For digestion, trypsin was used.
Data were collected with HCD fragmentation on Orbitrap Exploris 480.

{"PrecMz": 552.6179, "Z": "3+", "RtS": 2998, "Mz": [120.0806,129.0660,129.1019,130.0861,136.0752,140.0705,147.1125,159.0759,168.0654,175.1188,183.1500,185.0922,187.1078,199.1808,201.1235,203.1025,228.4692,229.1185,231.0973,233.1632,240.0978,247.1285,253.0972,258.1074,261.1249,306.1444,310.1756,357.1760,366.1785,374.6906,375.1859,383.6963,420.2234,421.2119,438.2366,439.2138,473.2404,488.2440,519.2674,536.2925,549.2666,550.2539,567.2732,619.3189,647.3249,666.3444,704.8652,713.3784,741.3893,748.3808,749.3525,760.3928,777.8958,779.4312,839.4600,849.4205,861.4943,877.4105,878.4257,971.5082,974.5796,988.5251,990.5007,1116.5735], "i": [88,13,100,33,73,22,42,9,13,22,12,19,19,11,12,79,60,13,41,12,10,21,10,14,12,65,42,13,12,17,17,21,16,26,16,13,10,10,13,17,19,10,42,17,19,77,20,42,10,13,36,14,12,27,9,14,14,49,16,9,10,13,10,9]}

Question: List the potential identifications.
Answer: TETRFNQLVEQYK
Chance of being right: 0.99
Close rivals: -

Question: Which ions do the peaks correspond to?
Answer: 120.08 -> immonium F, 129.10 -> y1-H2O, 130.09 -> y1-NH3, 136.08 -> immonium Y, 147.11 -> y1, 201.12 -> internal-VE-CO, 203.10 -> a2, 229.12 -> internal-VE, 231.10 -> b2, 240.10 -> internal-EQ-H2O, 258.11 -> internal-EQ, 310.18 -> y2, 357.18 -> internal-VEQ, 366.18 -> b6-H2O++, 375.19 -> b6++, 420.22 -> y3-H2O, 421.21 -> y3-NH3, 438.24 -> y3, 439.21 -> b7++, 488.24 -> b4, 519.27 -> internal-TRFN, 536.29 -> b9-H2O++, 549.27 -> y4-H2O, 550.25 -> y4-NH3, 567.27 -> y4, 666.34 -> y5, 704.87 -> y11-NH3++, 713.38 -> y11++, 749.35 -> b6, 777.90 -> y12++, 779.43 -> y6, 849.42 -> a7, 877.41 -> b7, 990.50 -> b8

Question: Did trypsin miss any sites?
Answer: 1; cleavage was missed after R4.

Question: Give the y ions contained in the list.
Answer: y1, y2, y3, y4, y5, y6, y11 and y12.

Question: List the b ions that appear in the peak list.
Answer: b2, b4, b6, b7 and b8.